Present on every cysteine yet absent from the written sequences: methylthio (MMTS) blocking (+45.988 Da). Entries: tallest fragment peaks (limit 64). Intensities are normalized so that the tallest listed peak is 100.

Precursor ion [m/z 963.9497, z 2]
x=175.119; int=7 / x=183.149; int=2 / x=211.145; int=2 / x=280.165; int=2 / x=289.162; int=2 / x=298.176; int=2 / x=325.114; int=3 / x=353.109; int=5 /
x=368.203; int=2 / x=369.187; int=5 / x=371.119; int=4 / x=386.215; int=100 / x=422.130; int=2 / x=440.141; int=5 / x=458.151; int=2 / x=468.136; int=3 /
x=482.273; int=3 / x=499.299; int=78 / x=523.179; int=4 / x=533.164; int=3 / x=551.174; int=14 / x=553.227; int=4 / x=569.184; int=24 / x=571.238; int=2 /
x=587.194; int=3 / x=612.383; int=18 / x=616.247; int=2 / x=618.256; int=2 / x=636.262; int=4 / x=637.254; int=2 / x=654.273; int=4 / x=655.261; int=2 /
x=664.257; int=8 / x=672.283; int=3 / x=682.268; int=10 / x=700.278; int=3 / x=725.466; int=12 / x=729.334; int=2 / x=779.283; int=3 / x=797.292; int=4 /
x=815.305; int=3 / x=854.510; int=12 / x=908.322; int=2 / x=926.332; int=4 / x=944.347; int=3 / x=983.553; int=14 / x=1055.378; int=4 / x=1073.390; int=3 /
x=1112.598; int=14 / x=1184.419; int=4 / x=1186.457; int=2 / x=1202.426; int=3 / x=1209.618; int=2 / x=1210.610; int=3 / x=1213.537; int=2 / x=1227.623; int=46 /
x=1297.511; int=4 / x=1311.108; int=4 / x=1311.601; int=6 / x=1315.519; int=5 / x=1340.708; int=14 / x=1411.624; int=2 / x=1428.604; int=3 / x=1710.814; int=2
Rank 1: ESGN(-17.03)DTIDEEELILPNR (prob. 0.70)
Observed mass: 1925.885 Da
Peaks accounted for: y3 386.215 | y4 499.299 | y10 1227.623 | b6-H2O 569.184 | y5 612.383 | y8 983.553 | y9 1112.598 | y11 1340.708 | y6 725.466 | y7 854.510 | b7-H2O 682.268 | y1 175.119 | y3-NH3 369.187 | b4-H2O 353.109 | b12 1315.519 | b9-H2O 926.332 | b4 371.119 | b10-H2O 1055.378 | b8-H2O 797.292 | b12-H2O 1297.511 | b11-H2O 1184.419 | b7 700.278 | b8 815.305 | b6 587.194 | b11 1202.426 | b10 1073.390 | b5-H2O 468.136 | a7 672.283 | b9 944.347 | b13 1428.604 | y4-NH3 482.273 | y10-H2O 1209.618 | y2 289.162 | y15 1710.814 | y3-H2O 368.203 | int. LP-CO 183.149 | int. LP 211.145

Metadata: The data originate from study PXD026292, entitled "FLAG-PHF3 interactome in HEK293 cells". Species sampled: Homo sapiens. Conditions of this sample: strain: HEK293T; material: cells (anti-FLAG immunoprecipitate); time: 48 h after transfection. The digestion used trypsin. MS/MS on Q Exactive, fragmentation by HCD.